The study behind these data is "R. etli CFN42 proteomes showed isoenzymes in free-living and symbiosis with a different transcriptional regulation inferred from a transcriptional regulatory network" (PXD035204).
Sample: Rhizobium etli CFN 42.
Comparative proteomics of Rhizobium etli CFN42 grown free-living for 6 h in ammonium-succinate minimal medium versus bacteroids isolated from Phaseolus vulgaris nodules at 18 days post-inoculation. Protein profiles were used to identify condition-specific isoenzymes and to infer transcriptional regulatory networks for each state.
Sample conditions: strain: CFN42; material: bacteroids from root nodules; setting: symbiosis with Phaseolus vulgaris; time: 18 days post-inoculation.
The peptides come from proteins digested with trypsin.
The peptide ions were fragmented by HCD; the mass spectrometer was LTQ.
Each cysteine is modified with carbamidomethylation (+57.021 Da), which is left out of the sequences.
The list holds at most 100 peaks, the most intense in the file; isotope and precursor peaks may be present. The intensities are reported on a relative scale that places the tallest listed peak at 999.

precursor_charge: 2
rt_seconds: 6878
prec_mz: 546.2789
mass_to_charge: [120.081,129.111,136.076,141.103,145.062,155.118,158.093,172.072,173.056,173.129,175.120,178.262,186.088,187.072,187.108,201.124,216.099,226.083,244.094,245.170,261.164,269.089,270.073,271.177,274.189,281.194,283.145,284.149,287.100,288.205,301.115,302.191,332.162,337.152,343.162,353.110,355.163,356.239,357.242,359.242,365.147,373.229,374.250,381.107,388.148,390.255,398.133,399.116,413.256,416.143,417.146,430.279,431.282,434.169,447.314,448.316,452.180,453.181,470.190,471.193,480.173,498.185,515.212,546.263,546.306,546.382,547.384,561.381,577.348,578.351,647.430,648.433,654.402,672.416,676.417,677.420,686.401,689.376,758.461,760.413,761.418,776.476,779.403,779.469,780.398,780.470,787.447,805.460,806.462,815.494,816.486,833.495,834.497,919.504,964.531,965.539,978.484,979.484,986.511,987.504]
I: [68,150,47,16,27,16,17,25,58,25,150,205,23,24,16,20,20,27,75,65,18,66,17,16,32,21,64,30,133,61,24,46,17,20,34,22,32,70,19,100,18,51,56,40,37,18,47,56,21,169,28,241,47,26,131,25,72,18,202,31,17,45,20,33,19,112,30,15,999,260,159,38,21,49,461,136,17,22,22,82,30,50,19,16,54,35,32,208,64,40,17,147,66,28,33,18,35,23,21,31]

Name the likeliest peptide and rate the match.
DGNEVFAALR [very strong, 99%]

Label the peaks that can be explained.
- y(1) +R, 175.12
- y(2) +L, 288.21
- y(3) +A, 359.24
- y(4) +A, 430.28
- y(5) +F, 577.35
- y(6) +V, 676.42
- y(7) +E, 805.46
- y(8) +N, 919.50
- b(2) +DG, 173.06
- b(3) +N, 287.10
- b(4) +E, 416.14
- b(5) +V, 515.21
- y(1)-NH3, 158.09
- y(2)-NH3, 271.18
- y(4)-NH3, 413.26
- y(7)-H2O, 787.45
- b(3)-H2O, 269.09
- b(3)-NH3, 270.07
- b(4)-H2O, 398.13
- b(4)-NH3, 399.12
- b(5)-NH3, 498.19
- a(2), 145.06
- a(4), 388.15
- int GN, 172.07
- int NE-CO, 216.10
- int NE-H2O, 226.08
- int NE, 244.09
- int GNE, 301.12
- int NEV, 343.16
- imm F, 120.08
- b(4) iso1, 417.15
- y(4) iso1, 431.28
- y(5) iso1, 578.35
- y(6) iso1, 677.42
- y(7) iso1, 806.46

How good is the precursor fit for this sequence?
That is an error of +2.3 ppm, since the calculated m/z is 546.2776.

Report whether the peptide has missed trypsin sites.
It has none.

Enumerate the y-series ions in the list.
y1, y2, y3, y4, y5, y6, y7 and y8.